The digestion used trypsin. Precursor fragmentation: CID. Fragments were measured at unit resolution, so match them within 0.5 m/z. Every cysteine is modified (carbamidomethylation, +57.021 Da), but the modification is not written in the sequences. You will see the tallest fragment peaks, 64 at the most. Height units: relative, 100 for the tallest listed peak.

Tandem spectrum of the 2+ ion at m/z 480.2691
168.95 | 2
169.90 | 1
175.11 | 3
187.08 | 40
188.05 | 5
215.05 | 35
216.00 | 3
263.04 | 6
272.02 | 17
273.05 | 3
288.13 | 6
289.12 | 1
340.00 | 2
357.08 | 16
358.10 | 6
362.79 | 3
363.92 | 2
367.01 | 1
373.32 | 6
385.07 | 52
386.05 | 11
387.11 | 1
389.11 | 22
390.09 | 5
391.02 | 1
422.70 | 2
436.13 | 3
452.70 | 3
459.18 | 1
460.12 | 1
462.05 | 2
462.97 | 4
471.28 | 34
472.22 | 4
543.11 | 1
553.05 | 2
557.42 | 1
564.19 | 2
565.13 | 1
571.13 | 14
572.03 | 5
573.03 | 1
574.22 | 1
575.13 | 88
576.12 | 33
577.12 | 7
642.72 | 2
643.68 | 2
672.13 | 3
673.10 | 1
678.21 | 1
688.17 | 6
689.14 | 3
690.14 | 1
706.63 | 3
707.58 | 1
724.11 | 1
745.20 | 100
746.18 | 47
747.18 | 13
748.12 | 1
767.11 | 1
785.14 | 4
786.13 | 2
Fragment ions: 175.11 y1, 389.11 y3, 575.13 y4, 688.17 y5, 745.20 y6, 373.32 y6 2+, 422.70 y7 2+, 215.05 b2, 272.02 b3, 385.07 b4, 571.13 b5, 672.13 b6, 785.14 b7, 187.08 a2, 357.08 a4, 471.28 prec-H2O 2+, 386.05 b4 iso1, 390.09 y3 iso1, 572.03 b5 iso1, 576.12 y4 iso1, 673.10 b6 iso1, 746.18 y6 iso1, 786.13 b7 iso1
Best candidate: DVGLWTLR
ID confidence: near certain
Chemical formula: C44H70N12O12 | Calculated monoisotopic mass: 958.5236 Da | Error: +0.0 ppm | Bonds covered: 7 of 7 | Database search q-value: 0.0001 | Measured neutral mass: 958.524 Da